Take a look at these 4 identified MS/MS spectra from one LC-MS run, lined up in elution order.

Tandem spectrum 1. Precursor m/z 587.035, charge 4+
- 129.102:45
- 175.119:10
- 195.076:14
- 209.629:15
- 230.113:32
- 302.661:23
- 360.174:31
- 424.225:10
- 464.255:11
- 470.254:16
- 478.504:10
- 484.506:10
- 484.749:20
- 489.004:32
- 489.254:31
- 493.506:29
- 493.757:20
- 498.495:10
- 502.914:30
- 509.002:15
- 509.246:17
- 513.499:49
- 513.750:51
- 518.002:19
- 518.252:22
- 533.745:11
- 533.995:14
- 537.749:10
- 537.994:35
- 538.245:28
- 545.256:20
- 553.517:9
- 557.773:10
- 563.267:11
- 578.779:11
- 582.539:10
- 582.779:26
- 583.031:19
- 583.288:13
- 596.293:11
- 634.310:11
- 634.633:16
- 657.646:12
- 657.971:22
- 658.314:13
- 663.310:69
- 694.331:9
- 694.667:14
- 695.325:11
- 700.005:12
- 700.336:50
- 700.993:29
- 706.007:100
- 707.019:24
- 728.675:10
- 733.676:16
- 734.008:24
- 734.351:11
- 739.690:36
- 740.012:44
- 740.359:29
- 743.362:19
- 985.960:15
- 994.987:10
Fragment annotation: 175.119 y1, 302.661 y5 2+, 360.174 y6 2+, 537.749 y9 2+, 596.293 y15 3+, 634.310 y16 3+, 663.310 y17 3+, 706.007 y18 3+, 739.690 y19 3+, 985.960 y17-NH3 2+, 740.359 b13-H2O 2+, 582.539 precursor-H2O 4+, 582.779 precursor-NH3 4+, 583.031 precursor-NH3 4+ isotope
Proposed peptide: KTQSNNAENKRPEEDRESGR (0.90)

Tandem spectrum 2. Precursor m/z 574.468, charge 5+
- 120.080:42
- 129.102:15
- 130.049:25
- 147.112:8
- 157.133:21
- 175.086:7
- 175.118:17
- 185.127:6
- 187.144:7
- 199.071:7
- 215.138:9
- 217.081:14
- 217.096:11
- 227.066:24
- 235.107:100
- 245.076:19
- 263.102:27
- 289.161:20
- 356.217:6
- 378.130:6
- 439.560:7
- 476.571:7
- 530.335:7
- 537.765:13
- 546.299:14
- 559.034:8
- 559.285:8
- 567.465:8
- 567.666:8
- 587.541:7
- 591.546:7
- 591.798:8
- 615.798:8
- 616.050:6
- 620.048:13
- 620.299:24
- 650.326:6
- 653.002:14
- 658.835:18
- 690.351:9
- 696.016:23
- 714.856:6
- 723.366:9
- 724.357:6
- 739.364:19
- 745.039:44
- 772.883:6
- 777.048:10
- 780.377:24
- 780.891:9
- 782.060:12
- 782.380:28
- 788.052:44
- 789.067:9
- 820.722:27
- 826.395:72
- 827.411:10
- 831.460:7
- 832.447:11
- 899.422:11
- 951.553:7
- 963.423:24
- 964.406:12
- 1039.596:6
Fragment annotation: 175.118 y1, 289.161 y2, 546.299 y4, 537.765 y8 2+, 658.835 y10 2+, 439.560 y10 3+, 780.377 y12 2+, 653.002 y15 3+, 696.016 y16 3+, 745.039 y17 3+, 788.052 y18 3+, 826.395 y19 3+, 130.049 b1, 245.076 b2, 650.326 y10-NH3 2+, 227.066 b2-H2O, 217.081 a2, 235.107 int DF-CO, 263.102 int DF, 378.130 int DFD, 120.080 imm(F)
Proposed peptide: [+42.0106]-SDFDEFERQLNENKQERDKENR (0.99)

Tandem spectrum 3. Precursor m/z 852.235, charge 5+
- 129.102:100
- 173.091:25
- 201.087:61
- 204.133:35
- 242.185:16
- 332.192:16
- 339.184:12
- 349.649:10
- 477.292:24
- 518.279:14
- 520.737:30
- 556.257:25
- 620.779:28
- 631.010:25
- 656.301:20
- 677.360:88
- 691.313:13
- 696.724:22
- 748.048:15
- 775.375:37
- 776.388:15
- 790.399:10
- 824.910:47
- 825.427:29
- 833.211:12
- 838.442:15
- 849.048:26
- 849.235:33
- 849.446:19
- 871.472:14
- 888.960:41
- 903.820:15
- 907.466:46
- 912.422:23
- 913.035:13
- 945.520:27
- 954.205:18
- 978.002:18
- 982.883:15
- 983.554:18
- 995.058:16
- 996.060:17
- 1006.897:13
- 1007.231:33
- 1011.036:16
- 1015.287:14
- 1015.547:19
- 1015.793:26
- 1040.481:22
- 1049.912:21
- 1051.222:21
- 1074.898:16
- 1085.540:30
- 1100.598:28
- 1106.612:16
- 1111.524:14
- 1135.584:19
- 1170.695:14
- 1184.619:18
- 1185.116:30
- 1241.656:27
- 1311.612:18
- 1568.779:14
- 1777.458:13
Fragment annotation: 204.133 y2, 332.192 y3, 677.360 y6, 339.184 y6 2+, 907.466 y8, 518.279 y9 2+, 775.375 y14 2+, 824.910 y15 2+, 888.960 y16 2+, 945.520 y17 2+, 696.724 y19 3+, 982.883 y27 3+, 201.087 b2, 912.422 b8, 1040.481 b9, 520.737 b9 2+, 556.257 b10 2+, 620.779 b11 2+, 656.301 b12 2+, 129.102 y1-H2O, 173.091 a2, 242.185 int LK
Proposed peptide: AEAERPEEQAEASGLKKETDVVLKVDAQEAKTEPFTQGK (0.90)

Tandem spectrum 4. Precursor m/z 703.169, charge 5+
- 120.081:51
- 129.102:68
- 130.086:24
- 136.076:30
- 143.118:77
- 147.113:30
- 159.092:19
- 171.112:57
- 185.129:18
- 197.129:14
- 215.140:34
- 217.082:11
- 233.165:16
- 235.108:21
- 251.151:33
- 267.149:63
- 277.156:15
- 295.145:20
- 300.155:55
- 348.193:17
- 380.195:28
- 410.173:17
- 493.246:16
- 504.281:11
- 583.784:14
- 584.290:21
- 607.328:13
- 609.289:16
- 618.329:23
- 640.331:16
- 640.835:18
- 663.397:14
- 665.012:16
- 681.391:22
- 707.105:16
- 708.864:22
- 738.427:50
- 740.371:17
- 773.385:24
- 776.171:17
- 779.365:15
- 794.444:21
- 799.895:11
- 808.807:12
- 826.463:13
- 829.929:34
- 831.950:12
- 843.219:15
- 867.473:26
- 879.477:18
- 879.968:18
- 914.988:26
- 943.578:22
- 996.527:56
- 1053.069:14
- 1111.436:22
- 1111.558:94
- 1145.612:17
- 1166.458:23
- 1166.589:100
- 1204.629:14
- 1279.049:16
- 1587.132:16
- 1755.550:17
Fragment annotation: 504.281 y4, 618.329 y5, 1166.589 y10, 583.784 y10 2+, 640.331 y11 2+, 708.864 y12 2+, 773.385 y13 2+, 829.929 y14 2+, 879.477 y15 2+, 914.988 y16 2+, 996.527 y17 2+, 1053.069 y18 2+, 171.112 b2, 300.155 b3, 143.118 a2, 348.193 int AIY, 380.195 int LEH, 740.371 int PEKQEQ, 136.076 imm(Y), 640.835 y11 2+ isotope
Proposed peptide: AVELPEKQEQLAAIYAVLEHLPEANHNSLER (0.90)

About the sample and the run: Organism of origin: Homo sapiens. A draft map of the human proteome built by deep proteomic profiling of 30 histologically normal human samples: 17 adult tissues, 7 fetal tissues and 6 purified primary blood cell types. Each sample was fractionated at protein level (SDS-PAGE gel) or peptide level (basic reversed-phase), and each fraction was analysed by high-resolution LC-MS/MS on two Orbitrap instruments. Digestion of the proteins employed trypsin. Fragmentation by HCD.